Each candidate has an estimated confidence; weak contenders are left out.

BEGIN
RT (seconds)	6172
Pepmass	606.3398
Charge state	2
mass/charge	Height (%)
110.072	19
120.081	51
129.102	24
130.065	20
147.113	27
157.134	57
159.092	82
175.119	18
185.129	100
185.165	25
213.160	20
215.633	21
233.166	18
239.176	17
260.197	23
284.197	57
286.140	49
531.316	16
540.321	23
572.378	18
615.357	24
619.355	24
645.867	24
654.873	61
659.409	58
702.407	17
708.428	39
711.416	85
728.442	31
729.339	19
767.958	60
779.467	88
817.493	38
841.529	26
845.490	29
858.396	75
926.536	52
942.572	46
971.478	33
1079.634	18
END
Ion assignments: y1+ 147.113 | y2+ 260.197 | y6+ 708.428 | y7+ 779.467 | y8+ 926.536 | b3+ 286.140 | y1-H2O+ 129.102 | imm F 120.081
Candidate peptides:
1) GDLFASTFLIK [very strong, 99%]
Monoisotopic mass: 1210.6598 Da | Mass error: +4.3 ppm | Explained intensity: 23% | Protein match: Rabankyrin-5 (Ankfy1, Q810B6) | Location: 300-310 | Protein's organism: Mus musculus | Neutral mass: 1210.665 Da
Likely interfering peptide: LAVLLAGTHTLLQQALR, charge 3, m/z 606.70; its peaks: y1+ 175.119 | b2+ 185.129 | b3+ 284.197 | y5+ 615.357 | y6+ 728.442 | y7+ 841.529 | y8+ 942.572 | y9+ 1079.634

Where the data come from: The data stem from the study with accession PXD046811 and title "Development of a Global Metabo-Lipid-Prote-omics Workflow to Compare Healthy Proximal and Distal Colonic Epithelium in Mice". Origin (species): Mus musculus. Digestion protease: trypsin. The peptide ions were fragmented by HCD; the mass spectrometer was Q Exactive HF-X.